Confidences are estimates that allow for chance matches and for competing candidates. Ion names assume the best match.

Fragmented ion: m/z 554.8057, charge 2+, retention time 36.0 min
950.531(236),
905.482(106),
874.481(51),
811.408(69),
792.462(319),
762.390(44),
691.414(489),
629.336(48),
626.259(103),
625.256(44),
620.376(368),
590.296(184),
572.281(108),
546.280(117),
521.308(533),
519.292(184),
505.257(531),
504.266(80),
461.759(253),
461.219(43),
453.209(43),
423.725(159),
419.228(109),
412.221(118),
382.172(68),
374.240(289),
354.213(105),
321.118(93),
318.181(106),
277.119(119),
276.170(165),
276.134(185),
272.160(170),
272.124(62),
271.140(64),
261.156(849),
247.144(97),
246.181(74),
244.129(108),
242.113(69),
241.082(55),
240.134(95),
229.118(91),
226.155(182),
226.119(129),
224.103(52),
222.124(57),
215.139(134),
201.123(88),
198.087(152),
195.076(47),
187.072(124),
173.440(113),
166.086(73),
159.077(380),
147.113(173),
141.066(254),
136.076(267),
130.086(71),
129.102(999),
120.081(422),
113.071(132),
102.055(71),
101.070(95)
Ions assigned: {"y1+ +K": 147.11, "y2+ +N": 261.16, "y3+ +I": 374.24, "y4+ +F": 521.31, "y5+ +V": 620.38, "y6+ +A": 691.41, "y7+ +T": 792.46, "y9+ +GT": 950.53, "b2+ +GT": 159.08, "y1-H2O+": 129.10, "y1-NH3+": 130.09, "y2-NH3+": 244.13, "b2-H2O+": 141.07, "b3-H2O+": 198.09, "int. VF": 247.14, "int. TAV": 272.16, "int. AVF": 318.18, "int. TAVF": 419.23, "Imm-F": 120.08}
Peptide: GTGTTAVFINK
Certainty: very high
Modified residues: none
Theoretical neutral mass: 1107.5924 Da
Explained intensity: 55%
Cleavages seen: 8 of 10
From protein: Histone-lysine N-methyltransferase ASH1L (ASH1L, Q9NR48)
Protein positions: 309-319
Organism: Homo sapiens
Precursor neutral mass: 1107.597 Da

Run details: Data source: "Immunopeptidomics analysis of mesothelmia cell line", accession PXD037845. Source species: Homo sapiens. The samples were not digested with a protease. Data were collected on Orbitrap Fusion.